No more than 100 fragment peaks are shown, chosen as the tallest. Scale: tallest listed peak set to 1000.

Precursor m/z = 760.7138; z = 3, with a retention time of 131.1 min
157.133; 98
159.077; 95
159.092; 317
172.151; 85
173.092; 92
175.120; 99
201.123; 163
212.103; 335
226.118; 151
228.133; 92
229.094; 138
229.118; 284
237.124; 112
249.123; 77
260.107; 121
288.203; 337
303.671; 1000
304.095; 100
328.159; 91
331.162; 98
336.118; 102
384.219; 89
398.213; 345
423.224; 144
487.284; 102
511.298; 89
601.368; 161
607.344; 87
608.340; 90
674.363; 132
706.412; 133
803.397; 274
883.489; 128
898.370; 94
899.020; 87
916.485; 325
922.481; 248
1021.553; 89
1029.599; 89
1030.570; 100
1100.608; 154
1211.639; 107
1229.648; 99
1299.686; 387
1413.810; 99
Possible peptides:
1. GTATYDGMALAQAIIEYIHNK [0.90]
Molecular formula: C101H158N26O32S; Monoisotopic mass: 2279.1256 Da; Precursor error: -2.6 ppm; Matched intensity: 35%; Bond coverage: 9 of 20; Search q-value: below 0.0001; From protein: DNA mismatch repair protein MutS (mutS, Q8DRW8); Protein positions: 686-706; Taxon: Streptococcus mutans; Observed mass: 2279.120 Da; Order taken from the database: G1-T2, A3-T4, Y5-L10, A11-Q12, A13-I14, H19-K21
Peak assignments: y3 +HNK at 398.213, y4 +I at 511.298, y5 +Y at 674.363, y6 +E at 803.397, y7 +I at 916.485, y9 +AI at 1100.608, y11 +AQ at 1299.686, b2 +GT at 159.077, b4 +AT at 331.162, y10-NH3 at 1211.639, b3-H2O at 212.103, internal GMA at 260.107, internal DGM at 304.095, internal YDG at 336.118

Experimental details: The sample comes from Streptococcus mutans serotype C. Sample details: material: cytoplasmic membrane; medium: Terleckyj defined medium; genotype: wild type. Proteolytic enzyme: trypsin. MS instrument: Q Exactive HF.